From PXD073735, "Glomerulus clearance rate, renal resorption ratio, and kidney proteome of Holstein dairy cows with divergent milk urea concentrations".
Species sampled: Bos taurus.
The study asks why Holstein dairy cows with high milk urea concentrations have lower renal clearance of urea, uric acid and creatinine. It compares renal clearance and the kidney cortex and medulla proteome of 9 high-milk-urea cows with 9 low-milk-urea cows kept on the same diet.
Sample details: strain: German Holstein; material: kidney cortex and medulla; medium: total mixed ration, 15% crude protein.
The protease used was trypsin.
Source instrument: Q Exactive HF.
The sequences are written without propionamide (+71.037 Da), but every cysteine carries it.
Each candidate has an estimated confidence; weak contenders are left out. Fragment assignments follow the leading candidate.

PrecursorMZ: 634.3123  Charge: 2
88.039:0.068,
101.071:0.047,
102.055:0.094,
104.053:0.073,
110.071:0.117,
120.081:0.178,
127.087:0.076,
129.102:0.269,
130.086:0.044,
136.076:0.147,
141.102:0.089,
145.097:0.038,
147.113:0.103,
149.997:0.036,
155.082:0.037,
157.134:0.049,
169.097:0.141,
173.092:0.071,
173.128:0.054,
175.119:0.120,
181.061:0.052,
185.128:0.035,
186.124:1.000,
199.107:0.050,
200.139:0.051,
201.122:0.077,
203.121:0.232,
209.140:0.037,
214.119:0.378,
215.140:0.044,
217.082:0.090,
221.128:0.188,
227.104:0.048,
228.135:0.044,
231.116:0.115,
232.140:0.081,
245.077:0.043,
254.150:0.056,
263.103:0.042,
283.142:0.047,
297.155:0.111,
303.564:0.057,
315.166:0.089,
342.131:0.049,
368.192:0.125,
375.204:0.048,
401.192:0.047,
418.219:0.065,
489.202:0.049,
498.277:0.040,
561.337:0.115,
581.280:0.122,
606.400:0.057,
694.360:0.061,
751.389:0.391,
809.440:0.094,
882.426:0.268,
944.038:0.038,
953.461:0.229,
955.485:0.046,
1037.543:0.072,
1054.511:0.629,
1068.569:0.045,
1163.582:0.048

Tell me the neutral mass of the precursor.
1266.610 Da, obtained as 2 × (m/z − 1.00728).

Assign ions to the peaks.
y1	175.12
y2	232.14
y3	418.22
y4	581.28
y5	694.36
y6	751.39
y7	882.43
y8	953.46
y9	1054.51
b2	214.12
b3	315.17
y3-NH3	401.19
b3-H2O	297.16
b4-H2O	368.19
a2	186.12
internal TA-CO	145.10
internal TA-H2O	155.08
internal TA	173.09
internal VT-CO	173.13
internal VT	201.12
M immonium	104.05
Y immonium	136.08

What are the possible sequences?
NVTAMGLYWGR [0.90]

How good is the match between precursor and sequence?
The calculated value is m/z 634.3162, and the resulting error is -6.2 ppm.

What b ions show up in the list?
b2 and b3.

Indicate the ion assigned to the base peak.
The peak at m/z 186.124 is a2: the first 2 residues (NV), charge 1+, minus CO.

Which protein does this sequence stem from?
Enoyl reductase (ER) domain-containing protein (LOC100299281, A0A452DKP2), residues 323 to 333.